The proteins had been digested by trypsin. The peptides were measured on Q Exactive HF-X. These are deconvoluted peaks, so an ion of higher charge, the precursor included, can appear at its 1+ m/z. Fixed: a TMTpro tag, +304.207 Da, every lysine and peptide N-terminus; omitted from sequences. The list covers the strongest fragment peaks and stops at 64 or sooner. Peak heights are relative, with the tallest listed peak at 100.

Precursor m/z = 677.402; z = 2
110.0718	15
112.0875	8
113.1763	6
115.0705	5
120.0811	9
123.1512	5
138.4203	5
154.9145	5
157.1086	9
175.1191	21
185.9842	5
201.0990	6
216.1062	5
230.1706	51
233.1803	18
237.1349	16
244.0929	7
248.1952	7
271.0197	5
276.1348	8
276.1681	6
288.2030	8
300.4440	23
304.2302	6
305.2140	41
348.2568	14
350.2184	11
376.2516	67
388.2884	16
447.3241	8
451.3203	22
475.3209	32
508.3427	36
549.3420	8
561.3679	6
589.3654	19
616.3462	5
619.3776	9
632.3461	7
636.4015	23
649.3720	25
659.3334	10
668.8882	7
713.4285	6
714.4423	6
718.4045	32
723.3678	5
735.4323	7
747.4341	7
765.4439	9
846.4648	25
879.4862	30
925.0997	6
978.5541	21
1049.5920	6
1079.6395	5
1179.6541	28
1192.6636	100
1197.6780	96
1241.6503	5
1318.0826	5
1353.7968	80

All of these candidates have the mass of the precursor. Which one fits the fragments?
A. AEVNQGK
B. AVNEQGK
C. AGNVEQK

B
Per candidate, the matched b and y ions number 7 for A, 11 for B and 3 for C.

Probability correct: 99%
Assignments: 305.21 -> whole tag | 348.26 -> a1 | 376.25 -> b1 | 447.32 -> a2 | 451.32 -> y1 | 475.32 -> b2 | 508.34 -> y2 | 561.37 -> a3 | 589.37 -> b3 | 619.38 -> y3-NH3 | 636.40 -> y3 | 668.89 -> parent-NH3^2+ | 718.40 -> b4 | 747.43 -> y4-H2O | 765.44 -> y4 | 846.46 -> b5 | 879.49 -> y5 | 978.55 -> y6 | 1353.80 -> parent